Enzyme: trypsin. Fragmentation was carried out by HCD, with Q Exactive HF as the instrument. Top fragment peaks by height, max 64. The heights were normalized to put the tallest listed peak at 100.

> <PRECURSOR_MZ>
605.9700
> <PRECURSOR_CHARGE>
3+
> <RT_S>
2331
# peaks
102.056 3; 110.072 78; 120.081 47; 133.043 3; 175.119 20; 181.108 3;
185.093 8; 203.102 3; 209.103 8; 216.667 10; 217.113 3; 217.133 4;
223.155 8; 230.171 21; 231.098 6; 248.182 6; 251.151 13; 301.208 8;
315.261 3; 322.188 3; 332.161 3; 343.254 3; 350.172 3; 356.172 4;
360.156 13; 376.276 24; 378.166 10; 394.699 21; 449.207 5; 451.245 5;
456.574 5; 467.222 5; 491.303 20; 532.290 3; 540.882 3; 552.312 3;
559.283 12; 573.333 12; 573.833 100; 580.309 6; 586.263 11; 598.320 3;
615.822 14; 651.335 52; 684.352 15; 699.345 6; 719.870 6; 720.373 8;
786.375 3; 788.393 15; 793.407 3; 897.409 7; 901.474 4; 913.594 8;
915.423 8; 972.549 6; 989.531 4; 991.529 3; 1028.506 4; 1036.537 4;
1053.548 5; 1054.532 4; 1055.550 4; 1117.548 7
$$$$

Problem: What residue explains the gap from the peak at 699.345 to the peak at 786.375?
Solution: It works out to 87.030, which fits serine (S) (residue mass 87.032).

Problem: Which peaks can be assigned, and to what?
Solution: {"y(1)": 376.276, "y(2)": 491.303, "y(3)": 651.335, "y(4)": 788.393, "y(4) 2+": 394.699, "y(5)": 901.474, "y(5) 2+": 451.245, "y(7)": 1117.548, "y(7) 2+": 559.283, "y(8) 2+": 615.822, "y(9) 2+": 684.352, "y(10) 2+": 719.870, "y(11) 2+": 793.407, "b(2)": 231.098, "b(3)": 378.166, "b(4)": 449.207, "b(5)": 586.263, "b(6)": 699.345, "b(7)": 786.375, "b(8)": 915.423, "b(9)": 1028.506, "b(3)-H2O": 360.156, "b(8)-H2O": 897.409, "a(1)": 102.056, "a(2)": 203.102, "int. AH-CO": 181.108, "int. AH": 209.103, "int. HL-CO": 223.155, "int. HL": 251.151, "int. AHL": 322.188, "int. FAH": 356.172, "int. HLSE": 467.222, "imm(H)": 110.072, "imm(F)": 120.081, "imm(C(cam))": 133.043, "intact tag": 230.171, "y(10) 2+ M+1": 720.373}

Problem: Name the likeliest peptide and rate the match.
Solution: ETFAHLSELHC(+57.02)DK(+229.16)
Certainty: 0.99
Runners-up: none close

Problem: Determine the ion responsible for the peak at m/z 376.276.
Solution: The identity of the m/z 376.276 peak is y(1): the last residue (K), charge 1+.

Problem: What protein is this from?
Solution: Hemoglobin subunit gamma 1 (Hbg1, F7ESP2), residues 91 to 103 (other genes whose proteins hold it: 3).

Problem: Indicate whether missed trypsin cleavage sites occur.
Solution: Zero.